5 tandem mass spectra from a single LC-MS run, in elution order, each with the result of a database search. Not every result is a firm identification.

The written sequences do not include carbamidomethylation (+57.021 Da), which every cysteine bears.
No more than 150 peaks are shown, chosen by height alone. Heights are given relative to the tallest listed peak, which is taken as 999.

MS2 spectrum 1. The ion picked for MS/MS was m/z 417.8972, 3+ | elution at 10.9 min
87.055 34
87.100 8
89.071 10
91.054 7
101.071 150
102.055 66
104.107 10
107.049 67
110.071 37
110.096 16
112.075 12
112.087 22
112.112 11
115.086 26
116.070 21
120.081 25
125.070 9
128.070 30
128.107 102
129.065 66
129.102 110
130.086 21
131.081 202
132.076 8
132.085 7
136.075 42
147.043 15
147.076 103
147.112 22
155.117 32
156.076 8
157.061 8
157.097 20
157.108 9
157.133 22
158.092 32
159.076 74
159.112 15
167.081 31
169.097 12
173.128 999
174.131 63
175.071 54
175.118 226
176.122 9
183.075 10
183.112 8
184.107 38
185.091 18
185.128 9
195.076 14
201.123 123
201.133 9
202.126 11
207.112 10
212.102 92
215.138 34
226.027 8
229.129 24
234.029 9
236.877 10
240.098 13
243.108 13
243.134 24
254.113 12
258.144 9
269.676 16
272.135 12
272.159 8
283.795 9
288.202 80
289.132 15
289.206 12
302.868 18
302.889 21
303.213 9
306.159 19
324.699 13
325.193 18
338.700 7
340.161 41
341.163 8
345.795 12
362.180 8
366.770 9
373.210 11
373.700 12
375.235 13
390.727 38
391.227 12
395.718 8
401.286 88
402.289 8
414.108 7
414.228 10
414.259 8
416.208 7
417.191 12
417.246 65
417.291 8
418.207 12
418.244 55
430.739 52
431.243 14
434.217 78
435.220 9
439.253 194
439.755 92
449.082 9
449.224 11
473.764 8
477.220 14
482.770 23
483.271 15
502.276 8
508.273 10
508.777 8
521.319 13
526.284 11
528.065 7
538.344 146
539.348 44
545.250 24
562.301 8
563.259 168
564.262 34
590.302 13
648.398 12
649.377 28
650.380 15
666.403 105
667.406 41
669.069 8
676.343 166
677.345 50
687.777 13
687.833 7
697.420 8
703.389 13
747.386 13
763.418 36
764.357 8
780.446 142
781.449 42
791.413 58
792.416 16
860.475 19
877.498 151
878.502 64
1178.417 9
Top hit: TVSSPNQHLLR
Assignment confidence: high
PTMs: none
Calculated mass: 1250.6731 Da
Explained intensity: 61%
Cleavages seen: 9 of 10
From protein: Ryanodine receptor 2 (Ryr2, E9Q401)
Stretches of unproven order: T1-V2
Explained peaks: imm N = 87.055 | imm Q = 101.071 | imm H = 110.071 | imm R-NH3 = 112.087 | internal SS-CO = 147.076 | internal SS-H2O = 157.061 | internal SP-CO = 157.097 | y1-H2O = 157.108 | y1-NH3 = 158.092 | internal SP-H2O = 167.081 | a2 = 173.128 | a2 M+1 = 174.131 | internal SS = 175.071 | y1 = 175.118 | y1 M+1 = 176.122 | b2-H2O = 183.112 | internal PN-CO = 184.107 | internal SP = 185.091 | b2 = 201.123 | b2 M+1 = 202.126 | internal PN = 212.102 | internal NQ = 243.108 | y4++ = 269.676 | y2 = 288.202 | y2 M+1 = 289.206 | y5-NH3++ = 325.193 | internal PNQ = 340.161 | internal PNQ M+1 = 341.163 | y6++ = 390.727 | y6++ M+1 = 391.227 | y3 = 401.286 | y3 M+1 = 402.289 | y7-NH3++ = 430.739 | y7-NH3++ M+1 = 431.243 | y7++ = 439.253 | y7++ M+1 = 439.755 | y8-H2O++ = 473.764 | internal PNQH = 477.220 | y8++ = 482.770 | y8++ M+1 = 483.271 | y4-NH3 = 521.319 | y9++ = 526.284 | y4 = 538.344 | y4 M+1 = 539.348 | internal PNQHL = 590.302 | y5-NH3 = 649.377 | y5-NH3 M+1 = 650.380 | y5 = 666.403 | y5 M+1 = 667.406 | internal PNQHLL = 703.389 | y6-NH3 = 763.418 | y6 = 780.446 | y6 M+1 = 781.449 | y7-NH3 = 860.475 | y7 = 877.498 | y7 M+1 = 878.502

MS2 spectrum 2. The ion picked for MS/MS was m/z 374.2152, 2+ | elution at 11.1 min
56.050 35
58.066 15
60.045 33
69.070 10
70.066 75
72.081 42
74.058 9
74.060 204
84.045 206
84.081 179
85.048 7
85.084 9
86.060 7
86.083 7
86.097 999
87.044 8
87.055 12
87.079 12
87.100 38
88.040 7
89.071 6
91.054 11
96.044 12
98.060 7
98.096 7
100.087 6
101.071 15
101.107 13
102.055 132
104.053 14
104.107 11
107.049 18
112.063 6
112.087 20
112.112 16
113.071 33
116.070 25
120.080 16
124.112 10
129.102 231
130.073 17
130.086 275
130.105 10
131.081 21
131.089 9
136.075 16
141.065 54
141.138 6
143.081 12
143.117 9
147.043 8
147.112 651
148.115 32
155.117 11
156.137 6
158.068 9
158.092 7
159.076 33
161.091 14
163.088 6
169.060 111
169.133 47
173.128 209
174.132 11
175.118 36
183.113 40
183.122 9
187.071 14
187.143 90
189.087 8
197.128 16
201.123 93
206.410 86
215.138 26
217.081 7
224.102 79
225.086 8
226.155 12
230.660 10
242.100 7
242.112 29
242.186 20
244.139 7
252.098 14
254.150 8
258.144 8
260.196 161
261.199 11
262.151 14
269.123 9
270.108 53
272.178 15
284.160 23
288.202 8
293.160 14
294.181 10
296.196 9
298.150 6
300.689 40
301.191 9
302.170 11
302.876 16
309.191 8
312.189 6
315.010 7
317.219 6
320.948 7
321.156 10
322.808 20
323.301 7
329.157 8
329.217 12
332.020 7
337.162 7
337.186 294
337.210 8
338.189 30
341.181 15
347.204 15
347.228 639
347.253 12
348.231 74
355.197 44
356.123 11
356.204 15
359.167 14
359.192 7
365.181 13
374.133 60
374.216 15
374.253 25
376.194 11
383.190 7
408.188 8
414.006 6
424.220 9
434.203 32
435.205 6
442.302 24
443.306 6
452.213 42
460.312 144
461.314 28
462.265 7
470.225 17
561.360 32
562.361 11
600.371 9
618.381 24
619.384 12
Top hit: EGTLSIK
Assignment confidence: high
PTMs: none
Calculated mass: 746.4174 Da
Explained intensity: 72%
Cleavages seen: 6 of 6
From protein: Titin (Ttn, A2ASS6)
Stretches of unproven order: none
Explained peaks: imm S = 60.045 | imm T = 74.060 | imm E-H2O = 84.045 | imm K-NH3 = 84.081 | imm E-H2O M+1 = 85.048 | imm K-NH3 M+1 = 85.084 | imm L/I = 86.097 | imm K = 101.107 | a1 = 102.055 | y1-H2O = 129.102 | y1-NH3 = 130.086 | y1-H2O M+1 = 130.105 | y1-NH3 M+1 = 131.089 | y1 = 147.112 | y1 M+1 = 148.115 | a2 = 159.076 | b2-H2O = 169.060 | internal LS-CO = 173.128 | internal LS-CO M+1 = 174.132 | internal LS-H2O = 183.113 | b2 = 187.071 | internal TL-CO = 187.143 | internal TL-H2O = 197.128 | internal LS = 201.123 | internal TL = 215.138 | y4++ = 230.660 | y2-H2O = 242.186 | y2 = 260.196 | y2 M+1 = 261.199 | b3-H2O = 270.108 | y5-H2O++ = 272.178 | internal TLS-H2O = 284.160 | y6-H2O++ = 300.689 | y6-H2O++ M+1 = 301.191 | internal TLS = 302.170 | y3-H2O = 329.217 | y3 = 347.228 | y3 M+1 = 348.231 | internal GTLS = 359.192 | p++ = 374.216 | b4-H2O = 383.190 | y4-H2O = 442.302 | y4-H2O M+1 = 443.306 | y4 = 460.312 | y4 M+1 = 461.314 | b5-H2O = 470.225 | y5 = 561.360 | y5 M+1 = 562.361 | y6-H2O = 600.371 | y6 = 618.381 | y6 M+1 = 619.384

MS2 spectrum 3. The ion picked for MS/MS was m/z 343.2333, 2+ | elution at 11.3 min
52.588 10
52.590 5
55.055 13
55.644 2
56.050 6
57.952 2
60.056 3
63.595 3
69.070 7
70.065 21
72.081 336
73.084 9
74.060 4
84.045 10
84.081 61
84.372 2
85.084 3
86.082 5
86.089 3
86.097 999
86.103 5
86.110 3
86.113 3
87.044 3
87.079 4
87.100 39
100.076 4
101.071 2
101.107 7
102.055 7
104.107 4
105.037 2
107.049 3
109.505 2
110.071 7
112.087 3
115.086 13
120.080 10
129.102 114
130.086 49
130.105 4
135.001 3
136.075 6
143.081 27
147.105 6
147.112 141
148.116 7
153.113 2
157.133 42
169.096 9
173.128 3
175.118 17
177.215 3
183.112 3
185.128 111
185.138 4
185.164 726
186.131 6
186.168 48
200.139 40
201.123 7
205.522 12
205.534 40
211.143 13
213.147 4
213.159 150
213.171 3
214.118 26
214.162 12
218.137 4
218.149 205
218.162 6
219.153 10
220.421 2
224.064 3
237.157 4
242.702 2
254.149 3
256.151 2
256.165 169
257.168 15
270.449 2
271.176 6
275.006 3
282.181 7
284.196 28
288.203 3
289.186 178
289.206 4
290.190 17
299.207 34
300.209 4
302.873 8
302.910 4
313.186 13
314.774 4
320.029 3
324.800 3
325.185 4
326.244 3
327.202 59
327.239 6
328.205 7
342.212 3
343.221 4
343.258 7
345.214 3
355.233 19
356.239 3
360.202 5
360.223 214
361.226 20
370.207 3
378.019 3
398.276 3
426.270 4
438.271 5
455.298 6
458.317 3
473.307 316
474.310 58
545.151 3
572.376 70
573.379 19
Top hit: LVIAAAK
Assignment confidence: fairly high
PTMs: none
Calculated mass: 684.4534 Da
Explained intensity: 90%
Cleavages seen: 6 of 6
Stretches of unproven order: none
Explained peaks: imm V = 72.081 | imm V M+1 = 73.084 | imm K-NH3 = 84.081 | imm K-NH3 M+1 = 85.084 | imm L/I = 86.097 | imm K = 101.107 | internal AA-CO = 115.086 | y1-H2O = 129.102 | y1-NH3 = 130.086 | y1-H2O M+1 = 130.105 | internal AA = 143.081 | y1 = 147.112 | y1 M+1 = 148.116 | internal IA-CO = 157.133 | internal IA = 185.128 | a2 = 185.164 | internal IA M+1 = 186.131 | a2 M+1 = 186.168 | y2-H2O = 200.139 | y2-NH3 = 201.123 | b2 = 213.159 | internal AAA = 214.118 | b2 M+1 = 214.162 | y2 = 218.149 | y2 M+1 = 219.153 | y5++ = 237.157 | internal IAA = 256.165 | internal IAA M+1 = 257.168 | y3-H2O = 271.176 | internal VIA = 284.196 | y3 = 289.186 | y3 M+1 = 290.190 | b3 = 326.244 | internal IAAA = 327.202 | internal IAAA M+1 = 328.205 | y4-H2O = 342.212 | internal VIAA = 355.233 | internal VIAA M+1 = 356.239 | y4 = 360.223 | y4 M+1 = 361.226 | y5 = 473.307 | y5 M+1 = 474.310 | y6 = 572.376 | y6 M+1 = 573.379

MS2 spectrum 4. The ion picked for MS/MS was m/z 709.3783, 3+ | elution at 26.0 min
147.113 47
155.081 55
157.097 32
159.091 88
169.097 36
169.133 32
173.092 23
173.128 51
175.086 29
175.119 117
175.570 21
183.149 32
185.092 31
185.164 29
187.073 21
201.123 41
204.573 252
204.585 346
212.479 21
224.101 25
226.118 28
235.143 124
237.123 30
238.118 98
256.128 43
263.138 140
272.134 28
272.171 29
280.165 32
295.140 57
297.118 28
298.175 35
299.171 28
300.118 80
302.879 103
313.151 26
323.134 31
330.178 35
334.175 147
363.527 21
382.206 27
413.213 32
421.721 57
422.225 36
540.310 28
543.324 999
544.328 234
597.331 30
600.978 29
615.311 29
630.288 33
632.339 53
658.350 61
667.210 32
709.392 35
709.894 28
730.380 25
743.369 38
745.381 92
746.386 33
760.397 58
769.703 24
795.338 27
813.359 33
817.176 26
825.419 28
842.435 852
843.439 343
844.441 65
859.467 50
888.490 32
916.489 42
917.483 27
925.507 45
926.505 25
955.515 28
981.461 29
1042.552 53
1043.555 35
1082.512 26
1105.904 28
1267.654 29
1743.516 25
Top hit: VYAINAAGVGPASLPSDPVTAR
Assignment confidence: high
PTMs: none
Calculated mass: 2125.1168 Da
Explained intensity: 70%
Cleavages seen: 13 of 21
From protein: Titin (Ttn, A2ASS6)
Stretches of unproven order: V1-Y2, I4-A6, A7-G8, P11-A12, P18-A21
Explained peaks: internal GP = 155.081 | internal GV = 157.097 | internal PA = 169.097 | internal TA = 173.092 | internal SL-CO = 173.128 | y1 = 175.119 | internal PS = 185.092 | internal SL = 201.123 | internal GPA = 226.118 | a2 = 235.143 | internal PAS-H2O = 238.118 | internal PAS = 256.128 | b2 = 263.138 | internal SLP-H2O = 280.165 | internal SLP = 298.175 | internal AIN = 299.171 | internal PSD = 300.118 | internal GPAS = 313.151 | y3-NH3 = 330.178 | b3 = 334.175 | y8++ = 421.721 | y8++ M+1 = 422.225 | y5 = 543.324 | y5 M+1 = 544.328 | b6-NH3 = 615.311 | b6 = 632.339 | y6 = 658.350 | b8-NH3 = 743.369 | y7 = 745.381 | y7 M+1 = 746.386 | b8 = 760.397 | y8 = 842.435 | y8 M+1 = 843.439 | y8 M+2 = 844.441 | b9 = 859.467 | a10 = 888.490 | b10 = 916.489 | y9 = 955.515 | y10 = 1042.552 | y10 M+1 = 1043.555 | y13 = 1267.654

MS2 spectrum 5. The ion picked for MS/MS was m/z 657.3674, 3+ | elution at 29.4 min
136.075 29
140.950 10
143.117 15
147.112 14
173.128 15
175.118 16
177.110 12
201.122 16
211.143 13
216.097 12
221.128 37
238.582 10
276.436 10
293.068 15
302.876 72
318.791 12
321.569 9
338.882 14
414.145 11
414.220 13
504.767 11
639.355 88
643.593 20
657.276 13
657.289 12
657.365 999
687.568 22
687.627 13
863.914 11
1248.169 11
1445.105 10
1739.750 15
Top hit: not identified

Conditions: Material from Mus musculus was analysed. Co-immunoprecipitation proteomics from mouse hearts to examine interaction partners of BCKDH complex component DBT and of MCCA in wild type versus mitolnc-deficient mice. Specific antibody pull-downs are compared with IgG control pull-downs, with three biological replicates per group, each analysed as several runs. Proteins were subjected to digestion with trypsin. Precursors were fragmented using HCD; instrument: Q Exactive.